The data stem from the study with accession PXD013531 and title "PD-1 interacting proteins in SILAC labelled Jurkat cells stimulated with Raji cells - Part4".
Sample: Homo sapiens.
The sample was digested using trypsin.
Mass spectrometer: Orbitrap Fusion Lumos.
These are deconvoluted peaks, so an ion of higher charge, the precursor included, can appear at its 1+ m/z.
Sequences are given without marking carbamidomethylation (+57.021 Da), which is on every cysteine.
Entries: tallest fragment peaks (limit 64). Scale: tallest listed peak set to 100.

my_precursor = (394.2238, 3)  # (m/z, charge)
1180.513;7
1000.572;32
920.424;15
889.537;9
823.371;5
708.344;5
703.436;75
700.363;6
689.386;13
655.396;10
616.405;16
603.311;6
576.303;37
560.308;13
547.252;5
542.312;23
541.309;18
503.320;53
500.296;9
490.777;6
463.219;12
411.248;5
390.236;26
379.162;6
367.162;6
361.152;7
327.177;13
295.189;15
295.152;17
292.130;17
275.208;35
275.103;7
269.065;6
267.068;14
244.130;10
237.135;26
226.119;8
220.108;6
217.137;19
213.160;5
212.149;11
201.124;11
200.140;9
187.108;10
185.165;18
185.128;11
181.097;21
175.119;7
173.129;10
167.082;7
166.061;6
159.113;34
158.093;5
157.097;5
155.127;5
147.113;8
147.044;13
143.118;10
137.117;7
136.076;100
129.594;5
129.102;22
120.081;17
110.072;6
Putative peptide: YQSVSLLDKK (0.99)
Modifications: none | Error: -0.3 ppm | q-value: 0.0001 | Order not fixed by the main ion series: Y1-Q2
Fragment annotation:
1180.513;7 ?
1000.572;32 y9-NH3
920.424;15 ?
889.537;9 y8
823.371;5 ?
708.344;5 ?
703.436;75 y6
700.363;6 ?
689.386;13 ?
655.396;10 ?
616.405;16 y5
603.311;6 ?
576.303;37 ?
560.308;13 ?
547.252;5 b5-H2O
542.312;23 ?
541.309;18 ?
503.320;53 y4
500.296;9 y9-H2O++
490.777;6 ?
463.219;12 ?
411.248;5 ?
390.236;26 y3
379.162;6 b3
367.162;6 ?
361.152;7 b3-H2O
327.177;13 ?
295.189;15 ?
295.152;17 ?
292.130;17 b2
275.208;35 y2
275.103;7 b2-NH3
269.065;6 ?
267.068;14 ?
244.130;10 internal DK
237.135;26 ?
226.119;8 ?
220.108;6 ?
217.137;19 ?
213.160;5 ?
212.149;11 ?
201.124;11 internal SL
200.140;9 ?
187.108;10 y3-NH3++
185.165;18 ?
185.128;11 ?
181.097;21 ?
175.119;7 ?
173.129;10 internal SL-CO
167.082;7 ?
166.061;6 ?
159.113;34 ?
158.093;5 ?
157.097;5 ?
155.127;5 ?
147.113;8 y1
147.044;13 ?
143.118;10 ?
137.117;7 ?
136.076;100 imm Y
129.594;5 y2-NH3++
129.102;22 y1-H2O
120.081;17 ?
110.072;6 ?